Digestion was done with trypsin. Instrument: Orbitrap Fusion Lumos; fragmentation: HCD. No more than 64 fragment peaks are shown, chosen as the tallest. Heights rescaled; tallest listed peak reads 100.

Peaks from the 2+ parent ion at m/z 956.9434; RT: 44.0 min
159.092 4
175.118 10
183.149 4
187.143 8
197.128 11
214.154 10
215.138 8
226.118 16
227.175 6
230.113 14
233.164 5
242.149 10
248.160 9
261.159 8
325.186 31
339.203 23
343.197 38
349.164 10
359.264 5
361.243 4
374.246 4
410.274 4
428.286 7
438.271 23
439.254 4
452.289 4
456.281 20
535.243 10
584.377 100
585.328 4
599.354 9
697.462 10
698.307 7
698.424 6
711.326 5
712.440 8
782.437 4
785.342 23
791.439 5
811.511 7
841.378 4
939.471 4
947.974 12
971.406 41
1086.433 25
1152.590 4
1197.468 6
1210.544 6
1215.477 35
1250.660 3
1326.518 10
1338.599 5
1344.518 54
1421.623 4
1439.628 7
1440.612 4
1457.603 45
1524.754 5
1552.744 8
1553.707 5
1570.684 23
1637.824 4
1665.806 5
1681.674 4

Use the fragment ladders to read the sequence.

For precursor m/z 956.9434 and charge 2+: neutral mass 1911.872 Da.

y series, read from the C-terminus, starting from water plus a proton (19.018):
y1 175.118: +156.100 = R
y? 349.164: +174.046 = maybe S + S
y? 535.243: +186.079 = W
y? 698.307: +163.064 = Y
y? 785.342: +87.035 = S
y? 971.406: +186.064 = a gap that could be W, or A + D, or E + G
y? 1086.433: +115.027 = D
y? 1215.477: +129.044 = E
y? 1344.518: +129.041 = E
y? 1457.603: +113.085 = L/I
y? 1570.684: +113.081 = L/I
From the final y ion to the whole peptide (MH+): 342.20 = a gap that could be R + W

b ladder, starting at 1.007 for a proton, read from the N-terminus:
b2 215.138: +214.131 = a gap that could be L/I + T
b3 343.197: +128.059 = Q
b4 456.281: +113.084 = L/I

These steps get as far as <gap 214.131>QLLEED<gap 186.064>SYW<gap 174.046>R, leaving the gaps open. Leu and Ile weigh the same, so both are written L.

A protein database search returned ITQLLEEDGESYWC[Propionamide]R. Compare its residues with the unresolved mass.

IT weighs 214.132, for the gap of 214.131.
GE weighs 186.064, for the gap of 186.064.
C[Propionamide] weighs 174.046, for the gap of 174.046.
Peptide mass: 1911.867 Da (calculated).

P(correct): 90%
Identified fragments: 175.118 (y1); 349.164 (y2); 535.243 (y3); 698.307 (y4); 785.342 (y5); 971.406 (y7); 1086.433 (y8); 1215.477 (y9); 1344.518 (y10); 1457.603 (y11); 1570.684 (y12); 215.138 (b2); 343.197 (b3); 456.281 (b4); 1197.468 (y9-H2O); 1326.518 (y10-H2O); 197.128 (b2-H2O); 325.186 (b3-H2O); 438.271 (b4-H2O); 439.254 (b4-NH3); 187.143 (a2); 428.286 (a4); 214.154 (int QL-CO); 227.175 (int LL); 230.113 (int TQ); 242.149 (int QL); 159.092 (W immonium)